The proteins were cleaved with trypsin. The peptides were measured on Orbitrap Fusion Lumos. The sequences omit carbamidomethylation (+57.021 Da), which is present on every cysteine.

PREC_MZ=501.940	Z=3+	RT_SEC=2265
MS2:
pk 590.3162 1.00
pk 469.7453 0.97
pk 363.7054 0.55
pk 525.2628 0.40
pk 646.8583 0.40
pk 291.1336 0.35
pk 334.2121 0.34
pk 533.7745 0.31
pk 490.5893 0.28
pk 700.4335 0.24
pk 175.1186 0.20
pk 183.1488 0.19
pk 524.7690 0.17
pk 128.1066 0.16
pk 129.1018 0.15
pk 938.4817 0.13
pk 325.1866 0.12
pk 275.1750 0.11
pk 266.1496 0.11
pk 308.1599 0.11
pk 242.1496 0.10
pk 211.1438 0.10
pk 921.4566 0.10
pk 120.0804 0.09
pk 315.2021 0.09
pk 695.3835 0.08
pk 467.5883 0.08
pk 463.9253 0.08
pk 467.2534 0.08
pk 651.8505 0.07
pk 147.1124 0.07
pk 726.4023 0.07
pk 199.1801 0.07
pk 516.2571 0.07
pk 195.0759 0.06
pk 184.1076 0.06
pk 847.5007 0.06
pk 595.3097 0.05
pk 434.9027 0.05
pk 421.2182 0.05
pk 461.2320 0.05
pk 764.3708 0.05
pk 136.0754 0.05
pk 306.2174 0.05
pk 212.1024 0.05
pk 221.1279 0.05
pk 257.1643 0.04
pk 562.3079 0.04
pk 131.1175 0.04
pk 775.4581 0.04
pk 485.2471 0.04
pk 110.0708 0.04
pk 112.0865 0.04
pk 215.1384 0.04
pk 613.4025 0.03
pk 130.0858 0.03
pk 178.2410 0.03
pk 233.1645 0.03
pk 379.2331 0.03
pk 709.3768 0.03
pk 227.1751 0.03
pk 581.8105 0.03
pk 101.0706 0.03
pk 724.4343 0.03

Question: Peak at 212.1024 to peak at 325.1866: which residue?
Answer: A residue mass of 113.0841, that of leucine or isoleucine (L/I), matches the observed gap of 113.0842.

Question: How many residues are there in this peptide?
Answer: It has 12 residues.

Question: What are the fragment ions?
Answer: 175.1186 = y1 +R; 726.4023 = y5; 363.7054 = y5++; 421.2182 = y6++ +D; 938.4817 = y7 +P; 469.7453 = y7++; 533.7745 = y8++ +Q; 590.3162 = y9++ +I; 646.8583 = y10++ +I; 695.3835 = y11++ +P; 463.9253 = y11+++; 212.1024 = b2 +NP; 325.1866 = b3 +I; 562.3079 = y4-NH3; 709.3768 = y5-NH3; 921.4566 = y7-NH3; 461.2320 = y7-NH3++; 524.7690 = y8-H2O++; 525.2628 = y8-NH3++; 195.0759 = b2-NH3; 308.1599 = b3-NH3; 184.1076 = a2; 183.1488 = int(PI-CO); 199.1801 = int(II-CO); 211.1438 = int(PI); 227.1751 = int(II); 242.1496 = int(IQ); 764.3708 = int(PDFTFR); 101.0706 = imm. Q; 112.0865 = imm. R-NH3; 120.0804 = imm. F

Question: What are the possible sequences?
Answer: NPIIQPDFTFRR 99%